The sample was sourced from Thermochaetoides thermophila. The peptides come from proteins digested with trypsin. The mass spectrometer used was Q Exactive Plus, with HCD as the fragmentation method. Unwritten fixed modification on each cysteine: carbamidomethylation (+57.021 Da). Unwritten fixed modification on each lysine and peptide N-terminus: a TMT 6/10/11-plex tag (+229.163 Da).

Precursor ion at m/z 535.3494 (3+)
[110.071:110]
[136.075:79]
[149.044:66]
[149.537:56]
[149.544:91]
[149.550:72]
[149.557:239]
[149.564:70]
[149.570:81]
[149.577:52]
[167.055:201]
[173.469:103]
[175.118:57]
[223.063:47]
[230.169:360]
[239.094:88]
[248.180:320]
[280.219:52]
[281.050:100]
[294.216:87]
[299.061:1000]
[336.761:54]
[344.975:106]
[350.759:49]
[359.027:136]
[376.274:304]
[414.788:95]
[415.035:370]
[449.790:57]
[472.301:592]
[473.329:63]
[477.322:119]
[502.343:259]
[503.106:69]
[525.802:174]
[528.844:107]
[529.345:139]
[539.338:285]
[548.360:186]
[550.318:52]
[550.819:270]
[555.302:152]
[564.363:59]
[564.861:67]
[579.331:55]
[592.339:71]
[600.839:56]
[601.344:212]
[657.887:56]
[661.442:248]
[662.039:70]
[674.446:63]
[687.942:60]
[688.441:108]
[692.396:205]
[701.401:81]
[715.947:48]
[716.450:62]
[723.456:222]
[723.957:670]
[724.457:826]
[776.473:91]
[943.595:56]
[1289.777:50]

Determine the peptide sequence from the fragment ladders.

Precursor (3+) at m/z 535.3494: neutral mass 1603.026 Da.

y series, C-terminal residue first, counted from water plus a proton (19.018):
y1 376.274: +357.256 = K(+229.16)
y2 477.322: +101.048 = T
y3 548.360: +71.038 = A
y4 661.442: +113.082 = L/I
y5 776.473: +115.031 = D
Beyond the last y ion, up to the whole peptide (MH+): 827.56 = an unread stretch

Partial sequence: <gap 827.56>DLATK. Each L may be isoleucine.

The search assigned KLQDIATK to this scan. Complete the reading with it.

827.56: (tmt)-K(tmt)LQ, 827.563 by calculation
Peptide mass: 1603.028 Da (calculated).

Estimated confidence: near certain
Annotation: [(230.169, "cleaved tag"), (294.216, "b1 2+"), (350.759, "b2 2+"), (376.274, "y1"), (414.788, "b3 2+"), (472.301, "b4 2+"), (477.322, "y2"), (528.844, "b5 2+"), (529.345, "prec-H2O 3+"), (548.360, "y3"), (564.363, "b6 2+"), (564.861, "b6 2+ isotope"), (661.442, "y4"), (776.473, "y5"), (943.595, "b4")]